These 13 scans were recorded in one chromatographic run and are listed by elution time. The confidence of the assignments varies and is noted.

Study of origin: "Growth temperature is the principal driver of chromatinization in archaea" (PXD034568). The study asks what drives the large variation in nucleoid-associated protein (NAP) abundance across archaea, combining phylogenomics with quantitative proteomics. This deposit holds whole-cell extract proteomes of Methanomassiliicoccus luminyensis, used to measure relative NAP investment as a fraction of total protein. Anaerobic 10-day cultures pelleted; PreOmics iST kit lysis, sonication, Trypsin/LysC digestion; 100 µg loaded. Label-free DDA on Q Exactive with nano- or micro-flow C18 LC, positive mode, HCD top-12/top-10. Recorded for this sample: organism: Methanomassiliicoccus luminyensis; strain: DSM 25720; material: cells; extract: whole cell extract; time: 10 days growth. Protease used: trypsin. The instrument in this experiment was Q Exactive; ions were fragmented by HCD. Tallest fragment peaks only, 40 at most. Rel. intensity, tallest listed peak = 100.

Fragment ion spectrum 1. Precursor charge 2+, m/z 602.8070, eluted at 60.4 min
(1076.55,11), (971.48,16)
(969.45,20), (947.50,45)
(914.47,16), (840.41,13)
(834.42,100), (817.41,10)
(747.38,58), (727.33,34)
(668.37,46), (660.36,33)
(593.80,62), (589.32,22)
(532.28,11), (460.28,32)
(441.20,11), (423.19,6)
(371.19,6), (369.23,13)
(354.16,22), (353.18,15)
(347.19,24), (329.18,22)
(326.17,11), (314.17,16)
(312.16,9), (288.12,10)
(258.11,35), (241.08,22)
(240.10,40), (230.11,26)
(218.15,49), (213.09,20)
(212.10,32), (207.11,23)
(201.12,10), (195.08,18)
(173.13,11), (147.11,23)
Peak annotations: nothing assigned
Match: not identified

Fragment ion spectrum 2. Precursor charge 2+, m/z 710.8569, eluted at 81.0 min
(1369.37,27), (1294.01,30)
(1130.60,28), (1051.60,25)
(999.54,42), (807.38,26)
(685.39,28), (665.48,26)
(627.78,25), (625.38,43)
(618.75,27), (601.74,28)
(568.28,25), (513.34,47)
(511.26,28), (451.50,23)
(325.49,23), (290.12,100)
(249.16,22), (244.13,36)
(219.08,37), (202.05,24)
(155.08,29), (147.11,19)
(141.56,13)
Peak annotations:
- y1, 147.11
- b2, 219.08
- b3, 290.12
- y5, 513.34
- y7, 685.39
- y10, 999.54
- y11, 1130.60
Match: SMAMSNLGDGPIVK as its M+1 isotope (very likely)

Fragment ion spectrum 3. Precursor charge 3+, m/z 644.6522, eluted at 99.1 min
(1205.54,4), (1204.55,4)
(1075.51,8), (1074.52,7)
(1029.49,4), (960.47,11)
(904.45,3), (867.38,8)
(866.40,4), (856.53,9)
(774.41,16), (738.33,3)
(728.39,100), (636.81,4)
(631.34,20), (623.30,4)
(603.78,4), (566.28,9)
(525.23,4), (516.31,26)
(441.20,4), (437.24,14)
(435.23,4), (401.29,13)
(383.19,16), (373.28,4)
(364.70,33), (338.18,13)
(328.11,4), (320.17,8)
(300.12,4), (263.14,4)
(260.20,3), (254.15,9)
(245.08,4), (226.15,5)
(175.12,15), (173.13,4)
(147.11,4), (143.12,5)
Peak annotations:
- a2, 173.13
- y1, 175.12
- int(N(deam)E), 245.08
- b3-H2O, 320.17
- int(PDD), 328.11
- b3, 338.18
- y6^2, 364.70
- y3, 401.29
- b4, 435.23
- int(PDDL), 441.20
- y4, 516.31
- int(PPLEE), 566.28
- int(PPLEEG), 623.30
- y5, 631.34
- y6, 728.39
- b7, 774.41
- y15^2, 866.40
- b9, 960.47
- y9, 1029.49
- b10, 1075.51
- b11, 1204.55
Match: SIHPPLEEGN(deam)EPDDLIR (very likely)

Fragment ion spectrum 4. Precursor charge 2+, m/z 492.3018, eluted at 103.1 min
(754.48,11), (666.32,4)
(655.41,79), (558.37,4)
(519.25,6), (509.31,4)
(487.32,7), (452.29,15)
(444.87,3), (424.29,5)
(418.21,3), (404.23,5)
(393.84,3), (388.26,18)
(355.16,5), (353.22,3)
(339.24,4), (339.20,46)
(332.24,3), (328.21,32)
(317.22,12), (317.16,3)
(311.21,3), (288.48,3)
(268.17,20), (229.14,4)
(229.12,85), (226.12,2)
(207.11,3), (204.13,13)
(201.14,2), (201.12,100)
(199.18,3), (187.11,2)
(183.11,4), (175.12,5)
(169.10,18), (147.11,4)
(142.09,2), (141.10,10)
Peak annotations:
- int(PA-CO), 141.10
- y1, 147.11
- int(PA), 169.10
- y2-NH3, 187.11
- a2, 201.12
- y2, 204.13
- b2, 229.12
- int(VPA), 268.17
- y3, 317.22
- y7^2, 328.21
- int(PAVA), 339.20
- y4, 388.26
- int(PAVAI), 452.29
- y5, 487.32
- int(PAVAIG), 509.31
- y6, 558.37
- y7, 655.41
- y8, 754.48
Match: DLVPAVAIGK as its M+1 isotope (near certain)

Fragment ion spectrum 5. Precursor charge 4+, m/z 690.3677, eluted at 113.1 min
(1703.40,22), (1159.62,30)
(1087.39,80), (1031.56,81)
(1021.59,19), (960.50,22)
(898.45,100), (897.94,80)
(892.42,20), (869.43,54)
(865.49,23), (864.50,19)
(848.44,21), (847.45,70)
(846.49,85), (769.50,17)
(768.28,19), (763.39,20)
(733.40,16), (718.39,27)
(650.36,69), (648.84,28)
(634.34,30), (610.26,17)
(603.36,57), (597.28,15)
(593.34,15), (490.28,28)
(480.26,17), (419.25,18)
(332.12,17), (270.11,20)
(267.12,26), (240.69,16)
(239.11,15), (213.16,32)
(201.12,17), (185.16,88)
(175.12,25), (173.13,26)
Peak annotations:
- int(TV-CO), 173.13
- y1, 175.12
- a2, 185.16
- int(TV), 201.12
- b2, 213.16
- int(TH), 239.11
- int(GPD), 270.11
- y3, 419.25
- y4, 490.28
- b6, 593.34
- y5, 603.36
- y11^2, 648.84
- b7, 650.36
- y6, 718.39
- y14^2, 763.39
- b9-H2O, 846.49
- b9, 864.50
- y16^2, 869.43
- y17^2, 897.94
- y17^2 13C, 898.45
- y8, 960.50
- y9, 1031.56
- y10, 1159.62
Match: IVATHAGITVGPDGATHQALEDIAIMR as its M+1 isotope (near certain)

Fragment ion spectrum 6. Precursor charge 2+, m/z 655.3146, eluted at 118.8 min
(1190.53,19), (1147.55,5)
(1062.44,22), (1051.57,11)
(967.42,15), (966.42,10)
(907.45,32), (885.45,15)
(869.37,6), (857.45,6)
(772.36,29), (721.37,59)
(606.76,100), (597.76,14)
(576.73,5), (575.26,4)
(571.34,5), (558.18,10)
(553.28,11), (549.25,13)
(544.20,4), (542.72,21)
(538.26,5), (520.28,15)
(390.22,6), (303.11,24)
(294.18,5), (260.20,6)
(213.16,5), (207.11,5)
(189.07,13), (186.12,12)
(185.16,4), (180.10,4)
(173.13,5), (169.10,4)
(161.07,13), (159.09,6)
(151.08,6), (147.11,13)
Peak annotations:
- y1, 147.11
- immonium W, 159.09
- a2, 161.07
- b2, 189.07
- b3, 303.11
- y3, 390.22
- y4, 553.28
- int(PAYGW), 575.26
- y6, 721.37
- y7, 907.45
Match: GMNVWPAYGWK as its M+1 isotope (near certain)

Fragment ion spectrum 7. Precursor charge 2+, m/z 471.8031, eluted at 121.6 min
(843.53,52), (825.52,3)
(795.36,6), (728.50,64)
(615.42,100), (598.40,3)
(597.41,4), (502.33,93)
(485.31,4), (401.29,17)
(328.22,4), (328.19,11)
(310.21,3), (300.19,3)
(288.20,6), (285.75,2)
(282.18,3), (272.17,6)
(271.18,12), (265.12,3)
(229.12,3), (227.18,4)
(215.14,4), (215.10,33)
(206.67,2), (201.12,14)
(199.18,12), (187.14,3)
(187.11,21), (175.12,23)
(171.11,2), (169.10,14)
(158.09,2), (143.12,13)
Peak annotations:
- y1-NH3, 158.09
- y1, 175.12
- a2, 187.11
- int(IT-CO), 187.14
- int(II-CO), 199.18
- int(DI-CO), 201.12
- b2, 215.10
- int(IT), 215.14
- int(II), 227.18
- int(DI), 229.12
- y2-NH3, 271.18
- y2, 288.20
- a3, 300.19
- int(IIT-H2O), 310.21
- b3, 328.19
- int(IIT), 328.22
- y3, 401.29
- y4-NH3, 485.31
- y4, 502.33
- y5-H2O, 597.41
- y5, 615.42
- y6, 728.50
- y7-H2O, 825.52
- y7, 843.53
Match: VDIITLLR (near certain)
Termini: one end was not made by the enzyme

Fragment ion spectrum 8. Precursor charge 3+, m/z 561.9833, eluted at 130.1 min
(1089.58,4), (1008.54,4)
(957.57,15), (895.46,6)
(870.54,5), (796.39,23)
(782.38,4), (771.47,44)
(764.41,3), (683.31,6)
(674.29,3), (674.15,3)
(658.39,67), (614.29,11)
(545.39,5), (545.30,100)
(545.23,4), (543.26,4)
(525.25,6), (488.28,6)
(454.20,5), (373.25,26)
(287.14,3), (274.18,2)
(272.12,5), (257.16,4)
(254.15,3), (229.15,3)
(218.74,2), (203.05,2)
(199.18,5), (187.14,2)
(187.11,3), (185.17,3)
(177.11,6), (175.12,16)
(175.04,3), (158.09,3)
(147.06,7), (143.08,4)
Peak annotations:
- a3, 158.09
- y1, 175.12
- int(SV), 187.11
- y2-NH3, 257.16
- int(GDV), 272.12
- y2, 274.18
- int(AGGT), 287.14
- y3, 373.25
- y4, 488.28
- b7-H2O, 525.25
- b7, 543.26
- y5, 545.30
- b8, 614.29
- y6, 658.39
- y7, 771.47
- b10-H2O, 796.39
- y8, 870.54
- b11-H2O, 895.46
- y9, 957.57
- b12-H2O, 1008.54
Match: GAGGTAQALSVLIGDVVR (likely) / AAGGTGQALSVLIGDVVR (long shot)
The fragments do not clearly separate these candidates.

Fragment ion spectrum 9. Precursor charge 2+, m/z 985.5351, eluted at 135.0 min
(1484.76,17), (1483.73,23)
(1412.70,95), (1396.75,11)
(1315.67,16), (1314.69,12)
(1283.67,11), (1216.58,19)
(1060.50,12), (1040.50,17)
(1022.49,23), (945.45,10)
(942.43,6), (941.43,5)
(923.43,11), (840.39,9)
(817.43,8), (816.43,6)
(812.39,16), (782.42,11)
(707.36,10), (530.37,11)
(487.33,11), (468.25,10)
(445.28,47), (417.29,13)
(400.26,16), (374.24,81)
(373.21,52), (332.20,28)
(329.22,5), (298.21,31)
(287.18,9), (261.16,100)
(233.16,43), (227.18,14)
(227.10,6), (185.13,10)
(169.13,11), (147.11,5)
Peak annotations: nothing assigned
Match: unassigned

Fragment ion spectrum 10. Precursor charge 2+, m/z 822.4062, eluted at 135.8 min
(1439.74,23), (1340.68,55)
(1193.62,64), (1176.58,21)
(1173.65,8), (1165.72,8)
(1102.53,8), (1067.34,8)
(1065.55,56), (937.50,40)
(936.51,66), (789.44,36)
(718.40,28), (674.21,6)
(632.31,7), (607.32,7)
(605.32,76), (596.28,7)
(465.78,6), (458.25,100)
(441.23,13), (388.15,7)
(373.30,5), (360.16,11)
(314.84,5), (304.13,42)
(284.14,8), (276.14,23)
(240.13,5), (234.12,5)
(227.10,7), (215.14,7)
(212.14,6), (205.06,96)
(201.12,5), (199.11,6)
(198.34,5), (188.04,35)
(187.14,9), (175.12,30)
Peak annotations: nothing assigned
Match: unidentified

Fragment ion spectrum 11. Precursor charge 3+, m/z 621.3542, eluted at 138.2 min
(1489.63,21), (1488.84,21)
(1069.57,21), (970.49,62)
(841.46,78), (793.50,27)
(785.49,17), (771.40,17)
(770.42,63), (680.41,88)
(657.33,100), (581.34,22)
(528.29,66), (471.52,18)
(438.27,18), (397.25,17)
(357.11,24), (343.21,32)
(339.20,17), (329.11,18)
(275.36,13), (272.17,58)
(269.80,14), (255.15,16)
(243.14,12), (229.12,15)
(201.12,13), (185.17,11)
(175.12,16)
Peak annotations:
- y1, 175.12
- int(VE-CO), 201.12
- int(VE), 229.12
- int(LE), 243.14
- y2-NH3, 255.15
- y2, 272.17
- y3, 343.21
- b7^2, 397.25
- b8-NH3^2, 438.27
- y5, 528.29
- b5, 581.34
- y6, 657.33
- b6, 680.41
- y7, 770.42
- b7, 793.50
- y8, 841.46
- y9, 970.49
- y10, 1069.57
Match: K(me)NPVQVLVEALENAAPR (very likely)

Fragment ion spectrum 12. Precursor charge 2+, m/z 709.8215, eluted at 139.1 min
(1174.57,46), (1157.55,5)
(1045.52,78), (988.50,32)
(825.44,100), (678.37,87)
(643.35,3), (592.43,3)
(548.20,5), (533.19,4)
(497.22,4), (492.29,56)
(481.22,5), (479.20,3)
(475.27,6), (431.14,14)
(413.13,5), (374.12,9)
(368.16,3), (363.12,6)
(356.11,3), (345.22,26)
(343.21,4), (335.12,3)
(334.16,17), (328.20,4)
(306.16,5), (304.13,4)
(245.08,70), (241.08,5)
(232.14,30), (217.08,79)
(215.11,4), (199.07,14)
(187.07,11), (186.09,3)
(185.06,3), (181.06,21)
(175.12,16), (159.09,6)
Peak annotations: nothing assigned
Match: unknown

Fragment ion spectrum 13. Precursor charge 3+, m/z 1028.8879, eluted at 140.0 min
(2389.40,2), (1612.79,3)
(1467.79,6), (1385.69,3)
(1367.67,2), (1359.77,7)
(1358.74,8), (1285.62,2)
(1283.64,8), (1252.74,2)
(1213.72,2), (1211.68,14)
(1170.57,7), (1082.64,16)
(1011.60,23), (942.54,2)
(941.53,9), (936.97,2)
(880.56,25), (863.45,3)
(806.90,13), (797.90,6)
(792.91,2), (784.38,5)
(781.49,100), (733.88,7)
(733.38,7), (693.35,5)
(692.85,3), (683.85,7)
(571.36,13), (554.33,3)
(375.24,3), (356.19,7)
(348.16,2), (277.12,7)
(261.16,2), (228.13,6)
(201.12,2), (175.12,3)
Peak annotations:
- y1, 175.12
- int(TV), 201.12
- b2, 228.13
- int(LF), 261.16
- int(FE), 277.12
- int(FEA), 348.16
- b3, 356.19
- y3, 375.24
- y5-NH3, 554.33
- y5, 571.36
- b12-H2O^2, 683.85
- b12^2, 692.85
- b12^2 13C, 693.35
- b13-H2O^2, 733.38
- b13-NH3^2, 733.88
- y7, 781.49
- b7, 784.38
- b14-H2O^2, 797.90
- b14^2, 806.90
- b15^2, 863.45
- y8, 880.56
- b16^2, 936.97
- y9, 1011.60
- y10, 1082.64
- b10, 1170.57
- y11, 1211.68
- b11, 1283.64
- y12, 1358.74
- b12-NH3, 1367.67
- b14, 1612.79
Match: VQQIDEAKEEITVELFEAMVPIPVTVR as its M+1 isotope (near certain)